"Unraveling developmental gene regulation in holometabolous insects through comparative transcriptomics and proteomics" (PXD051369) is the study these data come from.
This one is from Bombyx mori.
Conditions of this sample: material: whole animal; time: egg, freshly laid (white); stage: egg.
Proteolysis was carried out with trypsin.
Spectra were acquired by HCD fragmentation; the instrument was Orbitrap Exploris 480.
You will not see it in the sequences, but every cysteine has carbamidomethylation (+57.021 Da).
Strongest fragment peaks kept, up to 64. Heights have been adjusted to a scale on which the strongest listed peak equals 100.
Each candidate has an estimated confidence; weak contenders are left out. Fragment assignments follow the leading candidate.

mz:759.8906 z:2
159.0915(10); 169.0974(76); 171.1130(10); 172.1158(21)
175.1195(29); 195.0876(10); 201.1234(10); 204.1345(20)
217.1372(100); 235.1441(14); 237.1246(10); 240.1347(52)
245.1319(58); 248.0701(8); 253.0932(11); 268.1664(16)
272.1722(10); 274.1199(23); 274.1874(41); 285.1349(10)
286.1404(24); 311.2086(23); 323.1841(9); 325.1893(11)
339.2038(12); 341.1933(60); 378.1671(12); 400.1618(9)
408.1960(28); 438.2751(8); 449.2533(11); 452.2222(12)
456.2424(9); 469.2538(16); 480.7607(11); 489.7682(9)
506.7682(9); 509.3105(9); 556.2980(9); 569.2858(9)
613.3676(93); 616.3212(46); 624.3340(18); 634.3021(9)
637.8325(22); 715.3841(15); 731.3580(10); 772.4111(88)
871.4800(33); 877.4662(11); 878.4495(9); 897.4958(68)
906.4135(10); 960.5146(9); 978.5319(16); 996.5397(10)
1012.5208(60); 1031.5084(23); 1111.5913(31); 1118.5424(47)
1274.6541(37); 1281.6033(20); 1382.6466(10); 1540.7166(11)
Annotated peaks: 217.1372 is a2; 613.3676 is y5; 897.4958 is y7; 1012.5208 is y8; 245.1319 is b2; 274.1874 is y2; 1274.6541 is y10; 1111.5913 is y9; 175.1195 is y1; 408.1960 is b3; 637.8325 is y10++; 378.1671 is YVD internal; 449.2533 is y7++; 906.4135 is b7; 556.2980 is y9++; 400.1618 is DHF internal; 506.7682 is y8++
Assignment: MIYVDHFPIEVR
Match confidence: 0.99
Mods: none
Formula: C71H107N17O18S
Matched intensity: 41%
Backbone bonds with an ion: 7 of 11
Measured neutral mass: 1517.767 Da
Residues whose order the peaks leave open: M1-I2, H6-F7, P8-E10
Probable second peptide in the scan: APAVGIDLGTTYSCVGVFQHGK [z=3] - 169.0974 is b2; 204.1345 is y2; 240.1347 is b3; 339.2038 is b4; 341.1933 is y3; 469.2538 is y4; 509.3105 is b6; 616.3212 is y5; 624.3340 is b7; 772.4111 is y7; 871.4800 is y8; 996.5397 is b11; 1031.5084 is y9; 1118.5424 is y10; 1281.6033 is y11; 1382.6466 is y12; 1540.7166 is y14